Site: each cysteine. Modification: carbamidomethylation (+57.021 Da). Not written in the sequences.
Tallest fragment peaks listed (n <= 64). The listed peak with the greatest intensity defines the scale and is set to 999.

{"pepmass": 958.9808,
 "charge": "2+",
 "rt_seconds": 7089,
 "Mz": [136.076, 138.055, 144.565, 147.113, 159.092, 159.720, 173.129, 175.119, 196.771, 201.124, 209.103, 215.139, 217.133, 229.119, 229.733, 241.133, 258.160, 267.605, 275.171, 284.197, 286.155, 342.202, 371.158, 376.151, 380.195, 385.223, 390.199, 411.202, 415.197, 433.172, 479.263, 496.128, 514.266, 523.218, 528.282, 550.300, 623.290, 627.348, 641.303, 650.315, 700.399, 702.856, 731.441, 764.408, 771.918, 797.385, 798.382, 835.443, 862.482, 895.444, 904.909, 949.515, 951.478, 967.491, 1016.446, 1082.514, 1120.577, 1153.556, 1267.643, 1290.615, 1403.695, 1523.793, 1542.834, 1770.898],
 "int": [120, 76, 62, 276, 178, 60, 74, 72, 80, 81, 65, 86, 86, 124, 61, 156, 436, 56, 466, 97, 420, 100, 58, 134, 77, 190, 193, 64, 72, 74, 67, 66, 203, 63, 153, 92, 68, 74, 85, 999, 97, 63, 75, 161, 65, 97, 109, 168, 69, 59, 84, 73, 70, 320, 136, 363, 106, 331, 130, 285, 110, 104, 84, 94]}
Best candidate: WVVELHAN[Deamidated]GLFPYDGAK
Conf.: confident
Close rivals: none in contention
Monoisotopic mass: 1915.9468 Da
Matched intensity: 70%
Bond coverage: 12 of 16
Organism: Dicentrarchus labrax
Observed mass: 1915.947 Da
Residues the ladder does not order: W1-V2, G9-L10, P12-Y13, G15-A16
Assignments: 136.076 = Imm-Y | 147.113 = y1 | 159.092 = Imm-W | 201.124 = y2-NH3 | 209.103 = internal HA | 229.119 = internal VE | 258.160 = a2 | 275.171 = y3 | 286.155 = b2 | 342.202 = internal VEL | 376.151 = internal PYD | 380.195 = internal ELH | 385.223 = b3 | 390.199 = y4 | 433.172 = internal PYDG | 479.263 = internal VELH | 514.266 = b4 | 523.218 = internal FPYD | 627.348 = b5 | 650.315 = y6 | 764.408 = b6 | 797.385 = y7 | 835.443 = b7 | 967.491 = y9 | 1082.514 = y10 | 1120.577 = b10 | 1153.556 = y11 | 1267.643 = b11 | 1290.615 = y12 | 1403.695 = y13

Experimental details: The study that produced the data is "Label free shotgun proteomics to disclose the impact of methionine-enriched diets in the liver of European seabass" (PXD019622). Derived from Dicentrarchus labrax. The digest was prepared with trypsin. Mass spectrometer: Q Exactive.